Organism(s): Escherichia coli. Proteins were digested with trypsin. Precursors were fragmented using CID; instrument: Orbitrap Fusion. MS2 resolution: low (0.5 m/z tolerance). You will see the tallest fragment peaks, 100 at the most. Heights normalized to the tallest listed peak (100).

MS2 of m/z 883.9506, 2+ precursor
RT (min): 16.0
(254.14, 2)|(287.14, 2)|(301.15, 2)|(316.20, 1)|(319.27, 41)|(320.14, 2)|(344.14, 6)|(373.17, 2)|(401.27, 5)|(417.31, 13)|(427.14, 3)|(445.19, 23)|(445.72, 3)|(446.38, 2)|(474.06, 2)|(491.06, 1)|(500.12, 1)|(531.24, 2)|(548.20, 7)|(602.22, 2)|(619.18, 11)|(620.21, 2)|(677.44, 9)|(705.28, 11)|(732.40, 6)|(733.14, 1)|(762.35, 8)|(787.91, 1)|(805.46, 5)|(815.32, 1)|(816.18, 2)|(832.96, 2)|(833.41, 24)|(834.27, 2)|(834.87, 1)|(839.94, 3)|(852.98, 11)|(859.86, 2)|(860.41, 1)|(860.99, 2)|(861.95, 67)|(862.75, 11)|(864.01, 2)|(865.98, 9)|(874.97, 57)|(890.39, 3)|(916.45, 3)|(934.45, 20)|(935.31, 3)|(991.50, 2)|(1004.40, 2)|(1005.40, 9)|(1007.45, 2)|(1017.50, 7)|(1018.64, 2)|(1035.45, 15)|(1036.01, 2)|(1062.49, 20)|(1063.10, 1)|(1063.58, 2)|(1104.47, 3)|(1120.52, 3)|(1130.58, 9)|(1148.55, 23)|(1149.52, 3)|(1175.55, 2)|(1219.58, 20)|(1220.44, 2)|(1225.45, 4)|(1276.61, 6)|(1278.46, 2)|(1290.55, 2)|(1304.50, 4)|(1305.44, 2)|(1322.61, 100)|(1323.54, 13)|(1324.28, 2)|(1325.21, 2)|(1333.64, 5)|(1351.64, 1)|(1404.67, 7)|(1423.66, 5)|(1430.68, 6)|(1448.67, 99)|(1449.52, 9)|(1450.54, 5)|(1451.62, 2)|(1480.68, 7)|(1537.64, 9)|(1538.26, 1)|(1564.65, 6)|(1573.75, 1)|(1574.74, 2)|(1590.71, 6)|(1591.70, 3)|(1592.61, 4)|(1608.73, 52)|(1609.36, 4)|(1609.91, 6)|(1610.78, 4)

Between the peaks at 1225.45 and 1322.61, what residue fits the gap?
The spacing comes out at 97.16. That corresponds to proline (P), residue mass 97.05.

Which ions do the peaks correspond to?
319.27 y3, 548.20 y6, 619.18 y7, 732.40 y8, 1005.40 y11, 1062.49 y12, 1225.45 y13, 1322.61 y14, 1423.66 y15, 1480.68 y16, 344.14 b2, 445.19 b3, 705.28 b5, 762.35 b6, 1035.45 b9, 1148.55 b10, 1219.58 b11, 1276.61 b12, 1333.64 b13, 1448.67 b14, 1592.61 b16, 602.22 y7-NH3, 1304.50 y14-H2O, 427.14 b3-H2O, 1017.50 b9-H2O, 1130.58 b10-H2O, 1430.68 b14-H2O, 1574.74 b16-H2O, 677.44 a5, 805.46 a7, 1007.45 a9, 417.31 a3 or y9^2, 833.41 b7 or y9, 934.45 y10 or b8, 874.97 prec-H2O^2, 620.21 y7+i, 1018.64 b9-H2O+i, 1149.52 b10+i, 1220.44 b11+i, 1305.44 y14-H2O+i, 1323.54 y14+i, 1449.52 b14+i

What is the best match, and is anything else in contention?
[+229.1629]-GGTPYGATTIAGGDGSR
Confidence: almost certain